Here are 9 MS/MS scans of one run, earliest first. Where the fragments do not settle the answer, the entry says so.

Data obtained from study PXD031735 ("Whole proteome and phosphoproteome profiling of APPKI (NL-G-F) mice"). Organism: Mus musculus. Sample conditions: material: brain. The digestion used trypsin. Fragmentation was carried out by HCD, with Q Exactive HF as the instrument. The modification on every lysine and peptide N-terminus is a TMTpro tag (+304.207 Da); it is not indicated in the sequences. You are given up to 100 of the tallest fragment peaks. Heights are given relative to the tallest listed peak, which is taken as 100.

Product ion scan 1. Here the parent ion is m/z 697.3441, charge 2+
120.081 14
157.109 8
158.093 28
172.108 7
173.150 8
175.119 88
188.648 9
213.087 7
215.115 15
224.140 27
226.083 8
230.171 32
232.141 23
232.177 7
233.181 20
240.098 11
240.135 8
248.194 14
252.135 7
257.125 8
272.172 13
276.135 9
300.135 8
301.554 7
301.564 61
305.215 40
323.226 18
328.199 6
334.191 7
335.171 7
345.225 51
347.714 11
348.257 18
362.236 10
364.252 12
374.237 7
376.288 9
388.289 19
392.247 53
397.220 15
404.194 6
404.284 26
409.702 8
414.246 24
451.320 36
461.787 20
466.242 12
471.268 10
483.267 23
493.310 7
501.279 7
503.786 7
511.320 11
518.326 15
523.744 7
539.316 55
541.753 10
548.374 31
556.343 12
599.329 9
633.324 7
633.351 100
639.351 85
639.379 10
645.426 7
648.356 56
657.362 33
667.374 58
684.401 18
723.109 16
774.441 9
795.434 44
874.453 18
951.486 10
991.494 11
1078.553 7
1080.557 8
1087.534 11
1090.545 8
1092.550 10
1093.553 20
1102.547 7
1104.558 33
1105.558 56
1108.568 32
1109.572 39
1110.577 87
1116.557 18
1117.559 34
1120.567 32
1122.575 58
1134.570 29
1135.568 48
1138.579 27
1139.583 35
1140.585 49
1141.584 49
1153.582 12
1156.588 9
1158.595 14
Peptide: SFQQSS(ph)LGR (prob. 95%)
Ions assigned:
Imm-F 120.08
y1-H2O 157.11
y1-NH3 158.09
y1 175.12
y2-NH3 215.12
y2 232.14
y5^2 300.14
cleaved tag 305.22
y3-NH3 328.20
y3 345.23
a1 364.25
b1 392.25
int FQQ 404.19
y4-H3PO4 414.25
y5-H3PO4 501.28
a2 511.32
b2 539.32
a3 639.38
precursor-H3PO4^2 648.36
b3 667.37
b4 795.43
b6-H3PO4 951.49

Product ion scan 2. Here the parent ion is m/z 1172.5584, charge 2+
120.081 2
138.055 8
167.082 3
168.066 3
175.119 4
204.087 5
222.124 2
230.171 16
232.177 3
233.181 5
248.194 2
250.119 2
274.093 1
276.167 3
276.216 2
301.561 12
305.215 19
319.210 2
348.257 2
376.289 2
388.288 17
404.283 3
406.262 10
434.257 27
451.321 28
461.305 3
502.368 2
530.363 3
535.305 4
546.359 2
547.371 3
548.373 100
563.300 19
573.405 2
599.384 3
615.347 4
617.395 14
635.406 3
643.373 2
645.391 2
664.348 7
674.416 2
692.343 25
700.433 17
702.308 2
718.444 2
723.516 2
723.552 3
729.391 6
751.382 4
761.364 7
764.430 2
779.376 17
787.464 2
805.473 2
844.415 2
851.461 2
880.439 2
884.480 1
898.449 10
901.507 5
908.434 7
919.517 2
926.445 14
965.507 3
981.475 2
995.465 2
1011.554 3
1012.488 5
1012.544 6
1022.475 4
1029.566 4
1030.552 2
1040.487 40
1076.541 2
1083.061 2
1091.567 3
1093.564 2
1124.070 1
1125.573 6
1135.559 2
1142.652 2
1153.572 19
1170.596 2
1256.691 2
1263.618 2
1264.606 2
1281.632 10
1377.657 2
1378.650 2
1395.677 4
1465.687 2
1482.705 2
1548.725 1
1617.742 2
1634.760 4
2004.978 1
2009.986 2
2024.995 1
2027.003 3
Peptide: EEESFNIQNSM(ox)S(ph)PK (prob. 98%)
Ions assigned:
Imm-F 120.08
cleaved tag 305.22
a1 406.26
b1 434.26
y1 451.32
y2-H2O 530.36
a2 535.31
y2 548.37
b2 563.30
y3-H3PO4 617.40
a3 664.35
b3 692.34
a4 751.38
b4-H2O 761.36
y4-H3PO4 764.43
b4 779.38
y5-H3PO4 851.46
a5 898.45
b5-H2O 908.43
b5 926.45
y6-H3PO4 965.51
a6 1012.49
b6-H2O 1022.48
b6 1040.49
y7-H3PO4 1093.56
a7 1125.57
b7-H2O 1135.56
b7 1153.57
b8-H2O 1263.62
b8-NH3 1264.61
b8 1281.63
b9-H2O 1377.66
b9-NH3 1378.65
b9 1395.68
b10-NH3 1465.69
b10 1482.71
y11-H2O 1634.76

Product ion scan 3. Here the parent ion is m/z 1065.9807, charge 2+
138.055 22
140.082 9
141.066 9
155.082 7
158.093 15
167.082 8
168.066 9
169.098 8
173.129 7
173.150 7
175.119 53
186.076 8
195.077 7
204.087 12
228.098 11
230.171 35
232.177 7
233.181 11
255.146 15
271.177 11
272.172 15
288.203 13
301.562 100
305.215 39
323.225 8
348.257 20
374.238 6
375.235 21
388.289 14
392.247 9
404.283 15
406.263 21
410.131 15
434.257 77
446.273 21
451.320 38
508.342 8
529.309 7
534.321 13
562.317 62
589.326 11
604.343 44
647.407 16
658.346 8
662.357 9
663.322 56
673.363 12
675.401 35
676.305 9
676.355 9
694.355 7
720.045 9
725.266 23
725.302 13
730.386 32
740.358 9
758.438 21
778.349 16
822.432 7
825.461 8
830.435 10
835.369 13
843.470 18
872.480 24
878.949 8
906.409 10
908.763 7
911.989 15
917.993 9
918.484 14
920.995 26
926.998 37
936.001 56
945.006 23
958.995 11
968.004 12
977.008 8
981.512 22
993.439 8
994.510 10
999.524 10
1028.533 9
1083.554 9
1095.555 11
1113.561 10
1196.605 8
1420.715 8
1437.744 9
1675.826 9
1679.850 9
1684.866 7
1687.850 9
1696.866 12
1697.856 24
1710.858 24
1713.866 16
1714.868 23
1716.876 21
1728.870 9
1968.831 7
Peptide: EQLM(ox)NS(ph)SLGS(ph)GTASLR (prob. 45%) / EQLM(ox)NSS(ph)LGS(ph)GTASLR (prob. 35%) / EQLM(ox)NS(ph)SLGSGT(ph)ASLR (prob. 10%) / EQLM(ox)NSS(ph)LGSGT(ph)ASLR (prob. 10%)
Ions assigned for the first candidate:
y1-NH3 158.09
y1 175.12
y2-NH3 271.18
y2 288.20
cleaved tag 305.22
y3 375.24
a1 406.26
b1 434.26
y4 446.27
y5-H2O 529.31
a2 534.32
b2 562.32
y6 604.34
a3 647.41
y7-H3PO4 673.36
b3 675.40
y8-H3PO4 730.39
b4-CH4SO 758.44
b4 822.43
y9-H3PO4 843.47
b5-CH4SO 872.48

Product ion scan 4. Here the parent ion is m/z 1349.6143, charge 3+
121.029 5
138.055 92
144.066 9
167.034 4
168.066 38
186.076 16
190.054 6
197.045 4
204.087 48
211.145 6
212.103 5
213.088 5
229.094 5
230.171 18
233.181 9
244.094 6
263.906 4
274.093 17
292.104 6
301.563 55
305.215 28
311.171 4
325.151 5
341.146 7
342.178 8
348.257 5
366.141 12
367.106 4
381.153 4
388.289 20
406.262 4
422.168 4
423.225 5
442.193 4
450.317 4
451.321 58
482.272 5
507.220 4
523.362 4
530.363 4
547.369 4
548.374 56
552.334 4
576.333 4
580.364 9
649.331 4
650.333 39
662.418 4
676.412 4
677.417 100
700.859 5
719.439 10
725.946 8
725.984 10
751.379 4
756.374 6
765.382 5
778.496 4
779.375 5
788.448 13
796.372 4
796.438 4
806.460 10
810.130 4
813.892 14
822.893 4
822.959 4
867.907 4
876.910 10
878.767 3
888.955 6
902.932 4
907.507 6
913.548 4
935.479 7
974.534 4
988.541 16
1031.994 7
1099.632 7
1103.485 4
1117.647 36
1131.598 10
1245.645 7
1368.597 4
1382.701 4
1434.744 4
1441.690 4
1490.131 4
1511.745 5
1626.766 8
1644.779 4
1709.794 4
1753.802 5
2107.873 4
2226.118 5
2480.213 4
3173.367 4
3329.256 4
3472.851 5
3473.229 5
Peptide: TEDERITNHEDGS(ph)PVNEPNETT(ph)PLTEPEK (prob. 50%) / TEDERIT(ph)NHEDGSPVNEPNETT(ph)PLTEPEK (prob. 10%) / TEDERITNHEDGSPVNEPNET(ph)T(ph)PLTEPEK (prob. 10%) / TEDERIT(ph)NHEDGS(ph)PVNEPNETTPLTEPEK (prob. 5%) / something unlisted (prob. 25%)
Ions assigned for the first candidate:
cleaved tag 305.22
int PVN 311.17
int NEP 341.15
int NHE 381.15
b1 406.26
int PNET 442.19
y1 451.32
y2 580.36
b3 650.33
y3 677.42
b9^2 700.86
a4 751.38
b10-H2O^2 756.37
b10^2 765.38
b4 779.38
y4-H2O 788.45
y4 806.46
b11-H2O^2 813.89
b11^2 822.89
y5 907.51
b5 935.48
y7-H2O 1099.63
y7 1117.65
b7-H2O 1131.60
b8-H2O 1245.65
b9-H2O 1382.70
b10-H2O 1511.75
b11-H2O 1626.77
b11 1644.78

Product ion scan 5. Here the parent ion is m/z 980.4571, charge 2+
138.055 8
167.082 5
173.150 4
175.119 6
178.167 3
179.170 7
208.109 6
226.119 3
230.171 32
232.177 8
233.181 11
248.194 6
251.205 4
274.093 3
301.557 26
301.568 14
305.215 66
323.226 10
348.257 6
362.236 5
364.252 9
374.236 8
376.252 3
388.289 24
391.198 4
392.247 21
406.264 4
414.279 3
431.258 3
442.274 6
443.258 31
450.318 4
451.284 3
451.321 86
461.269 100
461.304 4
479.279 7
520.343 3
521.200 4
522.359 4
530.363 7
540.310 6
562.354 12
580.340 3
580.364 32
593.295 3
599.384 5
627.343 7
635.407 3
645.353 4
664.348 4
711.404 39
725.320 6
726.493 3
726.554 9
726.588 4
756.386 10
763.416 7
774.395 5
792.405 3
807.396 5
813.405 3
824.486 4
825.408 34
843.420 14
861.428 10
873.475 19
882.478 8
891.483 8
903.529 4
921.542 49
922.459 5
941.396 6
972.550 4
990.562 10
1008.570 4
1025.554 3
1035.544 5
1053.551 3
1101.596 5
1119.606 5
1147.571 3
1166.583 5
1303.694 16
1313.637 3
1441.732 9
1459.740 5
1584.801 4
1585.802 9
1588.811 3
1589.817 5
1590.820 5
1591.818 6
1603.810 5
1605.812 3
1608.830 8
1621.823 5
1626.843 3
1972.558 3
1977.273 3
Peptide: SS(ph)PSES(ph)PLMEK (prob. 90%) / SSPS(ph)ES(ph)PLMEK (prob. 5%)
Ions assigned for the first candidate:
cleaved tag 305.22
a1 364.25
b1 392.25
y1 451.32
y2-H2O 562.35
y2 580.36
b4-H3PO4 645.35
y3 711.40
b4-H2O 725.32
b5-H3PO4 774.40
y4 824.49
y5-H2O 903.53
y5 921.54
b6-H3PO4 941.40
y6-H3PO4 990.56
y7-H3PO4 1119.61
y9-H3PO4 1303.69

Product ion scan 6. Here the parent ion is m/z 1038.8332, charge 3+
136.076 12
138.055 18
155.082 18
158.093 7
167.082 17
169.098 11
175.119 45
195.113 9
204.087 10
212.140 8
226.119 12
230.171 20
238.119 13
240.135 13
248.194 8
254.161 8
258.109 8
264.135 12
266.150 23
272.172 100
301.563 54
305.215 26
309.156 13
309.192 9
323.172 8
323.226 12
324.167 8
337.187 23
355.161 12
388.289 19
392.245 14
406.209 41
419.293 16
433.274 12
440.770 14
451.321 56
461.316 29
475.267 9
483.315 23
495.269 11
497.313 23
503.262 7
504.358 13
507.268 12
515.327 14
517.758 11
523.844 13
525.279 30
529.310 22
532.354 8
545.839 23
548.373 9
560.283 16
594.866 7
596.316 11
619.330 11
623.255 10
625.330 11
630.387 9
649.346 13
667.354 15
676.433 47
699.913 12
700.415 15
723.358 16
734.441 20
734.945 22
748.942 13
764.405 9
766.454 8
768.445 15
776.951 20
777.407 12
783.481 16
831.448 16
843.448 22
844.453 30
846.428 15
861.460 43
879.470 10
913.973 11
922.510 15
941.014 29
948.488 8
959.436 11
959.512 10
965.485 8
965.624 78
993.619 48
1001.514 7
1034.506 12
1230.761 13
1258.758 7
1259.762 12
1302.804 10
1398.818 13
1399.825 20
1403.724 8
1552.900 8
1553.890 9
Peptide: TQDQQEY(ph)YVTTPGAEVEDPQK (prob. 60%) / TQDQQEYY(ph)VTTPGAEVEDPQK (prob. 15%) / TQDQQEYYVTT(ph)PGAEVEDPQK (prob. 10%) / something unlisted (prob. 15%)
Ions assigned for the first candidate:
Imm-Y 136.08
cleaved tag 305.22
y1 451.32
b3 649.35
y3 676.43
b4 777.41
b6 1034.51

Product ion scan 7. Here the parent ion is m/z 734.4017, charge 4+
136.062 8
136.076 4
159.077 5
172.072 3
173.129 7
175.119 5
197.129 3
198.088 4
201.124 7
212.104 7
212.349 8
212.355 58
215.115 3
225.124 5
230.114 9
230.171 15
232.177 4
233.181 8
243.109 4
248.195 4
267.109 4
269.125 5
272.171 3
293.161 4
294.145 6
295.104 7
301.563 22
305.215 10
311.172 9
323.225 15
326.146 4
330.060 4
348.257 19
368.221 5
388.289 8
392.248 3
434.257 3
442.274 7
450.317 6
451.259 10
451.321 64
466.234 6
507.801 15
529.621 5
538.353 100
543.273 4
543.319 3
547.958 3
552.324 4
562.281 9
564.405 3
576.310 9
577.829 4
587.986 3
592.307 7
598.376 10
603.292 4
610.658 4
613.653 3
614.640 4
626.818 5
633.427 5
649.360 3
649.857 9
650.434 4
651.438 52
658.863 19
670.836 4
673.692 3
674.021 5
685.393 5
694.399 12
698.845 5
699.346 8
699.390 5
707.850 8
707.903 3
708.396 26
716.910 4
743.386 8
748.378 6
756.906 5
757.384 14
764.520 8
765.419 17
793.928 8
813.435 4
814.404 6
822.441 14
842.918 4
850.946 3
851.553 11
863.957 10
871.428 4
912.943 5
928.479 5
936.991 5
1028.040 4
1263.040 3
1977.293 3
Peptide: HRHPS(ph)LASSGVNGGTQLSILSK (prob. 99%)
Ions assigned:
int AS 159.08
int NG 172.07
int LS-CO 173.13
int LS 201.12
int TQ-H2O 212.10
int TQ 230.11
cleaved tag 305.22
b3^2 368.22
b1 442.27
b5-H3PO4^2 451.26
y1 451.32
b6-H3PO4^2 507.80
y2 538.35
b12^3 543.27
b7-H3PO4^2 543.32
b13^3 562.28
b7^2 592.31
b2 598.38
b8-H2O^2 626.82
y3-H2O 633.43
y3 651.44
b10-H3PO4^2 658.86
b10-H2O^2 698.85
b10-H2O^2 13C 699.35
b10^2 707.85
b11-H3PO4^2 708.40
b11-H2O^2 748.38
b11^2 757.38
y4 764.52
b12-H3PO4^2 765.42
b13-H3PO4^2 793.93
b12^2 814.40
b14-H3PO4^2 822.44
b13^2 842.92
y5 851.55
b14^2 871.43
b15-H2O^2 912.94
b16-H3PO4^2 936.99

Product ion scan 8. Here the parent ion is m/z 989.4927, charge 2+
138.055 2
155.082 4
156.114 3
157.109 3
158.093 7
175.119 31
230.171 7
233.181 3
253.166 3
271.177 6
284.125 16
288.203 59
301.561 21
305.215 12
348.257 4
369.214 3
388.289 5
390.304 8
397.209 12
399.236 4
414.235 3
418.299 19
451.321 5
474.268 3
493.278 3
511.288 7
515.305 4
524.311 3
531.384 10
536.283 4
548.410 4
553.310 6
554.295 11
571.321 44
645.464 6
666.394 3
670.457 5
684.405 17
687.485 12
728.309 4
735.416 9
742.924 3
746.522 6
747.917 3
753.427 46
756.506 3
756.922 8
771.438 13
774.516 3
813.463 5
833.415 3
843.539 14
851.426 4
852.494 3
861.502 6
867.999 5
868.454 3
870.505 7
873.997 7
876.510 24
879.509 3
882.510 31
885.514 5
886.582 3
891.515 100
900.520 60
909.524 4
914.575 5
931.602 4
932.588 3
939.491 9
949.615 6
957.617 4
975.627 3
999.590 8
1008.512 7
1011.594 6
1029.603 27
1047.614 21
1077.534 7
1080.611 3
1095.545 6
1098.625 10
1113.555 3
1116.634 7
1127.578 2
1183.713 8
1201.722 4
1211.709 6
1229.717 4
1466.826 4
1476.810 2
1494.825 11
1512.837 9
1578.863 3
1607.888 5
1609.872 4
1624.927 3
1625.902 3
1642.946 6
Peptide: LLRSS(ph)ADS(ph)LPGELR (prob. 95%) / LLRS(ph)SADS(ph)LPGELR (prob. 5%)
Ions assigned for the first candidate:
y1-H2O 157.11
y1-NH3 158.09
y1 175.12
y2-NH3 271.18
int PGE 284.13
y2 288.20
cleaved tag 305.22
a1 390.30
int LPGE 397.21
y3-H2O 399.24
b1 418.30
y4 474.27
b7-H3PO4^2 515.31
b2 531.38
y5-H2O 553.31
y5-NH3 554.30
y5 571.32
y6-H2O 666.39
b3-NH3 670.46
y6 684.41
b3 687.49
a4 746.52
y7-H3PO4 753.43
b4-H2O 756.51
b4 774.52
b5-H3PO4 843.54
y8-H3PO4 868.45
b6-H3PO4 914.58
y9-H3PO4 939.49
b7-H3PO4 1029.60
b7 1127.58

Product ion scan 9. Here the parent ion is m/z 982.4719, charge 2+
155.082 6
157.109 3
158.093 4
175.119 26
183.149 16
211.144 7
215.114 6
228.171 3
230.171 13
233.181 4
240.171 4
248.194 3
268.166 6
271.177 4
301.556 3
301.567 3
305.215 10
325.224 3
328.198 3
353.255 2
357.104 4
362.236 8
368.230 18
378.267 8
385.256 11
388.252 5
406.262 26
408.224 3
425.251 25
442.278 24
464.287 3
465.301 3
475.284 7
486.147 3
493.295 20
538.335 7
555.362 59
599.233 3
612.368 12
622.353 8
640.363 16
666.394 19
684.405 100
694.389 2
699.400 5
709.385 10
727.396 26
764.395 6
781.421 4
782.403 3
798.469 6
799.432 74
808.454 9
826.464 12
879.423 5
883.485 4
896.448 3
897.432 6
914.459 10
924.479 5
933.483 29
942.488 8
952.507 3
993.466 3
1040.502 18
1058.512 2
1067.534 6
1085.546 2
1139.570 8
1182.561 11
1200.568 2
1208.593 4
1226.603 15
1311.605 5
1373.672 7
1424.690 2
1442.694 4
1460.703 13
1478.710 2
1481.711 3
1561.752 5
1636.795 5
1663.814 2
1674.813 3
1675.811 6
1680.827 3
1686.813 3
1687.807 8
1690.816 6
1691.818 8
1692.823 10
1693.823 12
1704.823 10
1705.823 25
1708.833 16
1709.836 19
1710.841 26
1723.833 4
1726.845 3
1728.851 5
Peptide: TSFSVGS(ph)DDELGPIR (prob. 99%)
Ions assigned:
int GP 155.08
y1-H2O 157.11
y1-NH3 158.09
y1 175.12
int PI-CO 183.15
int PI 211.14
int LGP 268.17
y2-NH3 271.18
cleaved tag 305.22
y3-NH3 368.23
a1 378.27
y3 385.26
b1 406.26
y4-NH3 425.25
y4 442.28
a2 465.30
b2-H2O 475.28
b2 493.30
y5-NH3 538.34
y5 555.36
a3 612.37
b3-H2O 622.35
b3 640.36
y6-H2O 666.39
y6 684.41
a4 699.40
b4-H2O 709.39
b4 727.40
y7-H2O 781.42
y7-NH3 782.40
a5 798.47
y7 799.43
b5-H2O 808.45
b5 826.46
b6 883.49
y8-H2O 896.45
y8-NH3 897.43
y8 914.46
precursor-H3PO4^2 933.48
b7-H3PO4 952.51
y10-H3PO4 1040.50
b8-H3PO4 1067.53
y11-H3PO4 1139.57
b9-H3PO4 1182.56
y12-H3PO4 1226.60
b10-H3PO4 1311.61
y13-H3PO4 1373.67
b11-H3PO4 1424.69
y14-H3PO4 1460.70
b12-H3PO4 1481.71